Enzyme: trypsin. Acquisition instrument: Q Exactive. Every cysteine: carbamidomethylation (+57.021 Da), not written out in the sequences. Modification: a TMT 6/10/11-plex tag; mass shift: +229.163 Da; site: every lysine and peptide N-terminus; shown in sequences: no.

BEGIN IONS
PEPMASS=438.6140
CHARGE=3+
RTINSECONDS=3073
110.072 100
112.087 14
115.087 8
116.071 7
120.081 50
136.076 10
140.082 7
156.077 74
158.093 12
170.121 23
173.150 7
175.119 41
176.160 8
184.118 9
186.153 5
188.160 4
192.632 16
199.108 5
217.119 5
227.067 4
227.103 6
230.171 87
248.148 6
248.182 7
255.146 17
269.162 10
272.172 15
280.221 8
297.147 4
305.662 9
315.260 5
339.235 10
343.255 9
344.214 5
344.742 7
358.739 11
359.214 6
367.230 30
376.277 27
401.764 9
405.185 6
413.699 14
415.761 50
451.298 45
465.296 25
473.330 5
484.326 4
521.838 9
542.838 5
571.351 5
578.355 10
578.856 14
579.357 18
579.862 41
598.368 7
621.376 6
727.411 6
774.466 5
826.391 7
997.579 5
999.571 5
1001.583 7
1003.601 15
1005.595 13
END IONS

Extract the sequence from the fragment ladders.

A neutral mass of 1312.820 Da follows from the precursor at m/z 438.6140 with charge 3+.

y ions read from the C-terminal end; the starting point is water plus a proton (19.018):
y1 175.119: +156.101 = R
y2 272.172: +97.053 = P
y4 484.326: +212.154 = a gap, perhaps L/I + V
y5 598.368: +114.042 = N
y6 727.411: +129.043 = E
How far from the last y ion to MH+? 586.42 = K(+229.16) with the terminal +229.16

Together the steps give KEN{212.154}PR, with each open stretch written as its mass.

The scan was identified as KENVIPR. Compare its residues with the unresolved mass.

VI weighs 212.152, for the gap of 212.154.
Peptide mass: 1312.823 Da (calculated).

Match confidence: confident, 99%
Matched peaks: immonium R-NH3 = 112.087; y1-NH3 = 158.093; y1 = 175.119; tag ion = 230.171; y2-NH3 = 255.146; y2 = 272.172; b2++ = 358.739; b3++ = 415.761; b4++ = 465.296; y4 = 484.326; b5++ = 521.838; y5 = 598.368; y6 = 727.411